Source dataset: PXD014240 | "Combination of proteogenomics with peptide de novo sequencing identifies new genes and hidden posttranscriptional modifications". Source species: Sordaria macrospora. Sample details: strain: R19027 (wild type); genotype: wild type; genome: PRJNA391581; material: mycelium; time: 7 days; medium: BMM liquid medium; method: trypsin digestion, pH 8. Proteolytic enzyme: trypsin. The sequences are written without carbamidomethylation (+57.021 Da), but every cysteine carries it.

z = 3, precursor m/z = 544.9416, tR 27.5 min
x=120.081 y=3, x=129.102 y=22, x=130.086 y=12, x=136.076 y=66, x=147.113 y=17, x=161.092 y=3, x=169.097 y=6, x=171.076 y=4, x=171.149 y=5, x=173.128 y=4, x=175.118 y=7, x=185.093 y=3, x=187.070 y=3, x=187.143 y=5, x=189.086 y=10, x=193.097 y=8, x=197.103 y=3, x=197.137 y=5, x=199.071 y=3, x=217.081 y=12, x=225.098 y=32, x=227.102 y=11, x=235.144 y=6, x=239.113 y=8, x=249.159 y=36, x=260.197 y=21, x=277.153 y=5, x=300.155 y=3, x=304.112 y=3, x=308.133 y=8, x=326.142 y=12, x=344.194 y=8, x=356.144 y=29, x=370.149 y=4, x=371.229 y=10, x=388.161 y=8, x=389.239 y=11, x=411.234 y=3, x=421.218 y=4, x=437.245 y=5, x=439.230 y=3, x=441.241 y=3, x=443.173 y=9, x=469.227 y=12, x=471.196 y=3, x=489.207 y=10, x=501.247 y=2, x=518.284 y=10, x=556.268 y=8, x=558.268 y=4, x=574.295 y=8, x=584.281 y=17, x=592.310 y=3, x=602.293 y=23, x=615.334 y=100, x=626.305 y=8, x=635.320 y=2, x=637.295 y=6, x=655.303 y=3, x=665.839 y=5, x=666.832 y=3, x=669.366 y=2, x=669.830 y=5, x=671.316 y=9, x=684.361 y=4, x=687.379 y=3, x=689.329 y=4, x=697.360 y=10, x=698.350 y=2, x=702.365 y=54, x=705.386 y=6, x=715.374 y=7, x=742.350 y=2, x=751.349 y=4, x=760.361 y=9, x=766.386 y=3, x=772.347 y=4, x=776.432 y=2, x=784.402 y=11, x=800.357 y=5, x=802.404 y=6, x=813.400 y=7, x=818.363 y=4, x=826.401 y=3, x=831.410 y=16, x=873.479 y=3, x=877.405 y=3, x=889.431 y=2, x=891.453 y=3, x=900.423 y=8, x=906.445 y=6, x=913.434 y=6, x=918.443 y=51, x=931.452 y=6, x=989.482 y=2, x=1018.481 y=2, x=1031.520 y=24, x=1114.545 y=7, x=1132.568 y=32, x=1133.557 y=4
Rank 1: LYSHTISESPEELK (99%)
PTMs: none; Molecular formula: C72H113N17O26; Monoisotopic mass: 1631.8043 Da; Share of listed intensity explained: 79%; Bond coverage: 13 of 13; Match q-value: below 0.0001; Residues the ladder does not order: none
Ion assignments: 615.334 [y5]; 136.076 [imm. Y]; 702.365 [y6]; 918.443 [y8]; 249.159 [a2]; 225.098 [internal SH]; 1132.568 [y10]; 356.144 [internal PEE]; 1031.520 [y9]; 602.293 [b5]; 129.102 [y1-H2O]; 260.197 [y2]; 147.113 [y1]; 584.281 [b5-H2O]; 831.410 [y7]; 130.086 [y1-NH3]; 469.227 [internal PEEL]; 217.081 [internal SE]; 389.239 [y3]; 784.402 [b7-H2O]; 227.102 [internal PE]; 371.229 [y3-H2O]; 189.086 [internal SE-CO]; 518.284 [y4]; 489.207 [internal YSHT]; 697.360 [b6-H2O]; 760.361 [y13++]; 900.423 [y8-H2O]; 239.113 [internal HT]; 626.305 [y11-H2O++]; 574.295 [a5]; 388.161 [internal YSH]; 813.400 [y7-H2O]; 1114.545 [y10-H2O]; 715.374 [b6]; 913.434 [b8-H2O]; 802.404 [b7]; 931.452 [b8]; 669.830 [y12-H2O++]; 277.153 [b2]; 684.361 [y6-H2O]; 558.268 [b10++]; 370.149 [internal YSH-H2O]; 751.349 [y13-H2O++]; 304.112 [internal SES]; 439.230 [internal SHTI]; 199.071 [internal SE-H2O]; 687.379 [a6]; 185.093 [internal SP]; 197.103 [internal SH-CO]; 1018.481 [b9]; 635.320 [y11++]; 501.247 [b4]